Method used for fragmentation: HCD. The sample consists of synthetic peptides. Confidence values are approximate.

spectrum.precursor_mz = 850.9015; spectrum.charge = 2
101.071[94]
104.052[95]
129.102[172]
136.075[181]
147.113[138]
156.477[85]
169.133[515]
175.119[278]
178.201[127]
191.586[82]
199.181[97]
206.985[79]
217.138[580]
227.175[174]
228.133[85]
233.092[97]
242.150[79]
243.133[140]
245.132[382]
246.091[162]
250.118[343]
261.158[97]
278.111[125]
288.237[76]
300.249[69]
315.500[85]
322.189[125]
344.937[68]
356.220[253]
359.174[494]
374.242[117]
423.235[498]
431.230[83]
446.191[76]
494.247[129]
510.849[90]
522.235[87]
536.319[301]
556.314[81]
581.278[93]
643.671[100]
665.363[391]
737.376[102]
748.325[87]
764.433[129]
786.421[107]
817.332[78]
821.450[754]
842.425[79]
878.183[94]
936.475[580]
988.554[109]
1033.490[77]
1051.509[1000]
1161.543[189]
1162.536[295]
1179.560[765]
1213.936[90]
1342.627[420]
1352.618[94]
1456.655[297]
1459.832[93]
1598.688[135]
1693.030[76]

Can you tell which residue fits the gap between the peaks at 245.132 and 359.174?
Delta = 114.042; match: asparagine (N) (residue mass 114.043).

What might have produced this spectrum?
  LMNYQDDGVEITFR: 0.99

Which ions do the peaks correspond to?
imm. Q 101.071, imm. M 104.052, imm. Y 136.075, y1 175.119, a2 217.138, internal-EI 243.133, b2 245.132, internal-MN 246.091, internal-NY-28 250.118, internal-NY 278.111, y2 322.189, b3 359.174, y3 423.235, a4 494.247, b4 522.235, y4 536.319, y10-18^2+ 581.278, y5 665.363, y6 764.433, y7 821.450, y8 936.475, y9-18 1033.490, y9 1051.509, y10-18 1161.543, y10-17 1162.536, y10 1179.560, y11 1342.627, y12 1456.655

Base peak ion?
Peak at m/z 1051.509, assigned y9: the last 9 residues (DDGVEITFR), charge 1+.

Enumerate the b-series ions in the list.
b2, b3 and b4.